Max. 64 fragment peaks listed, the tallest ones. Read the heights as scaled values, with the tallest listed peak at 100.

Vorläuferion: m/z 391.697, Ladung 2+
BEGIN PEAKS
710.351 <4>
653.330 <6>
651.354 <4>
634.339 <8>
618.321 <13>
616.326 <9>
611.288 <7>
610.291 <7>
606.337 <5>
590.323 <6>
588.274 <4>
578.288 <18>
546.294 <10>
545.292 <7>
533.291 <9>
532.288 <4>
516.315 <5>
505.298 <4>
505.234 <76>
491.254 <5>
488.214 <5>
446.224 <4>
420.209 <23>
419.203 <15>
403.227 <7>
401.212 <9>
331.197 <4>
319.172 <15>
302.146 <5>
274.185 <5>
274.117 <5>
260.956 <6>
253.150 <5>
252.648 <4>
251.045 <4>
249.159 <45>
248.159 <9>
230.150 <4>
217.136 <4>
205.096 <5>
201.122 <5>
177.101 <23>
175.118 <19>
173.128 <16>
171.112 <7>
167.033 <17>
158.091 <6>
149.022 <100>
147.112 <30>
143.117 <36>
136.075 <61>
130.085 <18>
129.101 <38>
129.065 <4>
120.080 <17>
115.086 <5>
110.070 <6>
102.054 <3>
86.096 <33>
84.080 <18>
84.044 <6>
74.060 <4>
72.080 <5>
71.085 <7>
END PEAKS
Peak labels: imm K-NH3 at 84.08, imm F at 120.08, y1-H2O at 129.10, y1-NH3 at 130.09, y1 at 147.11, a2 at 177.10, b2 at 205.10, b5-NH3 at 488.21, b5 at 505.23, y5 at 578.29
Interpretation: FGKDGMK
Certainty: very weak
Competing matches: YIGEGSR isolated at M+1, very weak
Neutral mass: 781.379 Da

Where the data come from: Conditions of this sample: organism: Saccharomyces cerevisiae. Peptides were produced with trypsin as the protease. Fragmentation was carried out by HCD.